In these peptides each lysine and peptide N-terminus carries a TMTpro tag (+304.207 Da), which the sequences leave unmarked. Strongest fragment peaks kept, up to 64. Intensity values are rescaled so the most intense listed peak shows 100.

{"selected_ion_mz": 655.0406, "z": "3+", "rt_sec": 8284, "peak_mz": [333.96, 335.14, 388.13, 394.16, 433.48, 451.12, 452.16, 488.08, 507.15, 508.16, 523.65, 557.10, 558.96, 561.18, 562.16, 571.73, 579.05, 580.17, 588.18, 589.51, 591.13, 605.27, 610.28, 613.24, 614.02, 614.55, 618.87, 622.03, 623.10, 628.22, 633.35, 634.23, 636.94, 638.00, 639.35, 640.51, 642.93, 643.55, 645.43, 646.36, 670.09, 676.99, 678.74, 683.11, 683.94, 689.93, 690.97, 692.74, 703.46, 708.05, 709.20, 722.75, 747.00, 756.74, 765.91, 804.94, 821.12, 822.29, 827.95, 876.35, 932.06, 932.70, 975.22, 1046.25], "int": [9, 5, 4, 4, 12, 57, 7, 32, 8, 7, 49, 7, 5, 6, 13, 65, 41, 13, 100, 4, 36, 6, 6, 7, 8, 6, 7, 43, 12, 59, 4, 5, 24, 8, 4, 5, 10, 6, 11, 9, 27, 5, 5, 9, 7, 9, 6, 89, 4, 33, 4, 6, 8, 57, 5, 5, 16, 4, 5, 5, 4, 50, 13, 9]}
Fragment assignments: 433.48 -> b5^2, 451.12 -> y1, 452.16 -> y1 M+1, 507.15 -> b6^2, 557.10 -> b2, 561.18 -> y2-18, 562.16 -> y2-17, 571.73 -> b7^2, 579.05 -> y2, 580.17 -> y2 M+1, 628.22 -> b8^2, 670.09 -> b3, 692.74 -> b9^2, 708.05 -> y3, 709.20 -> y3 M+1, 756.74 -> b10^2, 821.12 -> y4, 822.29 -> y4 M+1
Best hit: DHLPVFELEQK
Match probability: 0.99
Formula: C78[13C]14H145N17[15N]4O25; Calculated monoisotopic mass: 1962.1072 Da; Mass error: -3.7 ppm; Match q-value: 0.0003; Neutral mass: 1962.100 Da; Order taken from the database: D1-H2, P4-V5

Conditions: Sample from Bacillus phage SPO1. Sample details: material: phage-infected cell lysate; extract: soluble protein after heat treatment (PISA); multiplexed conditions: buffer control, 3′3′-cGAMP 200 µM, 3′3′-cGG 200 µM; heat gradient 48–58 °C. Digestion: trypsin. Recorded with CID fragmentation (instrument: Orbitrap Eclipse). Expect fragment mass errors of up to 0.5 m/z.